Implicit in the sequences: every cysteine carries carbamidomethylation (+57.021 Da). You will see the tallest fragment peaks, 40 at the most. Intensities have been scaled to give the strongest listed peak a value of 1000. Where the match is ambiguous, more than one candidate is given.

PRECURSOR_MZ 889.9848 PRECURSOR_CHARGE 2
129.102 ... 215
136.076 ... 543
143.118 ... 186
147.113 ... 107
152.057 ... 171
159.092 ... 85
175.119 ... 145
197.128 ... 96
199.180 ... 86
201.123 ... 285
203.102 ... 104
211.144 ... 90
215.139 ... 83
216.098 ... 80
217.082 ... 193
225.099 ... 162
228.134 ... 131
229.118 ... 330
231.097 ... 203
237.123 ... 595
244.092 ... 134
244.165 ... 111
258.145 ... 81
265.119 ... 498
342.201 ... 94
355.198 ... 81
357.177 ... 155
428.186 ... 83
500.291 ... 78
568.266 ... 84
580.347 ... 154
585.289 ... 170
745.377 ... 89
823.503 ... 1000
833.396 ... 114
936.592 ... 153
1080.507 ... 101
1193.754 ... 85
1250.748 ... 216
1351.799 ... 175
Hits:
1. TYYTGGSLIPLLQQPK (0.99)
Mods: none | Calculated monoisotopic mass: 1777.9614 Da | Intensity explained: 60% | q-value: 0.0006 | From protein: Protein FAM151A (Fam151a, Q8QZW3) | Protein's organism: Mus musculus | Measured neutral mass: 1777.955 Da | Order taken from the database: T1-Y2, G5-L8, P10-L12
Peak identities:
m/z 147.113: y1
m/z 244.165: y2
m/z 500.291: y4
m/z 823.503: y7
m/z 936.592: y8
m/z 1250.748: y12
m/z 1351.799: y13
m/z 265.119: b2
m/z 428.186: b3
m/z 129.102: y1-18
m/z 355.198: y3-17
m/z 237.123: a2
m/z 201.123: int SL
m/z 211.144: int IP
m/z 216.098: int TGG
m/z 258.145: int GSL
m/z 580.347: int PLLQQ
m/z 136.076: immonium Y

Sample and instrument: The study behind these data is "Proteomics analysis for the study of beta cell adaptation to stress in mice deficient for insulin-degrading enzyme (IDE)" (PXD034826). The sample was sourced from Mus musculus. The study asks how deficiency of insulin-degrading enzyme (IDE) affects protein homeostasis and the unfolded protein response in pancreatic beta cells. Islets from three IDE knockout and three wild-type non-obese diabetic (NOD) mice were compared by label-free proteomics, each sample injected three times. Experimental condition: strain: NOD; material: pancreatic islets. Protease for the digest: trypsin. Mass spectrometer: timsTOF. Charge deconvolution was applied to those fragments whose charge was readable.